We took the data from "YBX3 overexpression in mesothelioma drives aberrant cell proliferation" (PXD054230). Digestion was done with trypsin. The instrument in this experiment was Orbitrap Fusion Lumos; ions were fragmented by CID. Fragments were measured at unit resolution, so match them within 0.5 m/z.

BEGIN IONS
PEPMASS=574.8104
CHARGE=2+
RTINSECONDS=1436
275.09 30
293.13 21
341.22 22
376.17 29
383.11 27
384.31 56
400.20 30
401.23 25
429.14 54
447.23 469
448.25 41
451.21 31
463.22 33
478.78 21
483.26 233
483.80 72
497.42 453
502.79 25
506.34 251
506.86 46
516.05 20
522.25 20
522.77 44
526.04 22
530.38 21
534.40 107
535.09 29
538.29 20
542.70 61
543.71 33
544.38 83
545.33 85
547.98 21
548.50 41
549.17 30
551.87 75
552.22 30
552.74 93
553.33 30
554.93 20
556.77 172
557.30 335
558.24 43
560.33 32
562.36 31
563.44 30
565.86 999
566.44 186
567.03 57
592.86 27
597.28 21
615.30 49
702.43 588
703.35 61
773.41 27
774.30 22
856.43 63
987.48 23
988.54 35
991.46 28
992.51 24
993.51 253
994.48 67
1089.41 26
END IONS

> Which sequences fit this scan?
[TMTpro]-ASAPAPGHH
Estimated confidence: 0.98

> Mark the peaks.
275.09 y2-18
293.13 y2
376.17 b1
447.23 y4
448.25 y4 13C
463.22 b2
497.42 b8^2
506.34 a3
534.40 b3
565.86 precursor-18^2
597.28 y6-18
615.30 y6
702.43 b5
703.35 b5 13C
773.41 y8
856.43 b7
993.51 b8
994.48 b8 13C

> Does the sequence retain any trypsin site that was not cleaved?
No, none.

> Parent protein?
ATP synthase F(0) complex subunit j, mitochondrial (ATP5MJ, P56378), residues 50 to 58.